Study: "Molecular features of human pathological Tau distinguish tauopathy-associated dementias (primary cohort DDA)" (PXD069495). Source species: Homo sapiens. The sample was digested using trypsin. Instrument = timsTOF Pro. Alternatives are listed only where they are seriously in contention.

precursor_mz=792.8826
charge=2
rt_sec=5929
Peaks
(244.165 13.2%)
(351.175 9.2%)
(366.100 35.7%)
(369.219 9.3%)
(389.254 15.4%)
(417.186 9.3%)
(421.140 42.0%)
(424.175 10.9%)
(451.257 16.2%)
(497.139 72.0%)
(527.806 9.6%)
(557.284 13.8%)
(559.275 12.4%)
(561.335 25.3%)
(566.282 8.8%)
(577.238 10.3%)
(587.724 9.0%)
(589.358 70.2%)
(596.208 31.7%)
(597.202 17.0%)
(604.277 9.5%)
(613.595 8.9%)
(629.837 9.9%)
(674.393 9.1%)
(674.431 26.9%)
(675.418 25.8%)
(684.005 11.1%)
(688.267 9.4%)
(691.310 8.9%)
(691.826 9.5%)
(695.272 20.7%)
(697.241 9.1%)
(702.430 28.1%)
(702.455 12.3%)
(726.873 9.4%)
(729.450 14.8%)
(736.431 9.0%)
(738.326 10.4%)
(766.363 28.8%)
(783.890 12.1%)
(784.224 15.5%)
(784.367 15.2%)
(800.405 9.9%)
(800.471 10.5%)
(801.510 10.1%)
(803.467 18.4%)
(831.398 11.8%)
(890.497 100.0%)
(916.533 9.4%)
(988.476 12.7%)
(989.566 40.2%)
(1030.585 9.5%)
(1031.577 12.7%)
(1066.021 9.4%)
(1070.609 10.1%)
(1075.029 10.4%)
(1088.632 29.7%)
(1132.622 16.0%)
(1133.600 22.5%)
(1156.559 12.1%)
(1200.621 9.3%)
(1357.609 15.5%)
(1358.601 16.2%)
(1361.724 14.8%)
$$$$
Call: C(triox)VDMVVSELTATIR
Confidence: 0.85
Modified residues: trioxidation on C1; Molecular formula: C64H113N17O25S2; Mass error: -1.8 ppm; Bond coverage: 8 of 13; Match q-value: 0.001; From protein: Isoform 2 of Dynamin-1 (DNM1, Q05193-2); Residues: 427-440; Observed mass: 1583.751 Da
Peak labels:
- b(3), 366.10
- y(3), 389.25
- b(4), 497.14
- y(5), 561.34
- b(5), 596.21
- y(6), 674.43
- b(6), 695.27
- precursor-H2O^2, 783.89
- precursor-NH3^2, 784.37
- y(7), 803.47
- y(8), 890.50
- y(9), 989.57
- y(10)-H2O, 1070.61
- y(10), 1088.63